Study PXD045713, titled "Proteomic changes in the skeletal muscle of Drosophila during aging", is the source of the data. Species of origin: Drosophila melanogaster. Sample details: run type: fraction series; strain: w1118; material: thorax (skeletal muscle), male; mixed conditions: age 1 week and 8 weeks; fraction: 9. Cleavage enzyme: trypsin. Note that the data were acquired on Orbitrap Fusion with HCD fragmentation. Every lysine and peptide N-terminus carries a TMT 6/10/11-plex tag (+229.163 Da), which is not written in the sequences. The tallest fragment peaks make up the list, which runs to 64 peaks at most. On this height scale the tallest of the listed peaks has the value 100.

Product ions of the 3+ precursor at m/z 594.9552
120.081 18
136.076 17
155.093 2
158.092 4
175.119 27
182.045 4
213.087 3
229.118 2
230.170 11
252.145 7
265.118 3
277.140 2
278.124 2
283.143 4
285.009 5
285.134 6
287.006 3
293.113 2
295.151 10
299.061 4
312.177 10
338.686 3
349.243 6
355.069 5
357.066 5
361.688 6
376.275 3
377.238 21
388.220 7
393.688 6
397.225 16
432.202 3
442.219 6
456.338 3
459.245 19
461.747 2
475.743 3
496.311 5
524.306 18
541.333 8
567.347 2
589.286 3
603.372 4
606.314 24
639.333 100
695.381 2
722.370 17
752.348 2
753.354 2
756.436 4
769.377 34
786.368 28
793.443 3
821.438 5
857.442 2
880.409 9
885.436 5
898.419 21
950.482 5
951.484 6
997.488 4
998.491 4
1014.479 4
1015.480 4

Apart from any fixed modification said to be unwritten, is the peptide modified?
Yes. Mods: oxidation on M4.

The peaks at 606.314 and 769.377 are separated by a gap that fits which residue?
The separation is 163.063, consistent with tyrosine (Y) at residue mass 163.063.

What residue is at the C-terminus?
Arginine, i.e. R.

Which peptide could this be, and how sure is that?
FFDM[+15.9949]VEYFFHR
P(correct): 0.99

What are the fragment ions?
y1 = 175.119 | y2 = 312.177 | y3 = 459.245 | y4 = 606.314 | y5 = 769.377 | y6 = 898.419 | y7 = 997.488 | b1 = 377.238 | b2 = 524.306 | b3 = 639.333 | b4 = 786.368 | b5 = 885.436 | b6 = 1014.479 | y1-NH3 = 158.092 | y2-NH3 = 295.151 | y3-NH3 = 442.219 | y5-NH3 = 752.348 | y6-H2O = 880.409 | b4-CH4SO = 722.370 | b5-CH4SO = 821.438 | b6-CH4SO = 950.482 | a1 = 349.243 | a2 = 496.311 | a5 = 857.442 | internal VE = 229.118 | internal EY-CO = 265.118 | internal FH = 285.134 | internal EY = 293.113 | internal FFH = 432.202 | imm(F) = 120.081 | imm(Y) = 136.076 | whole tag = 230.170 | b6-CH4SO 13C = 951.484 | y7 13C = 998.491 | b6 13C = 1015.480

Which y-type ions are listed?
y1, y2, y3, y4, y5, y6 and y7.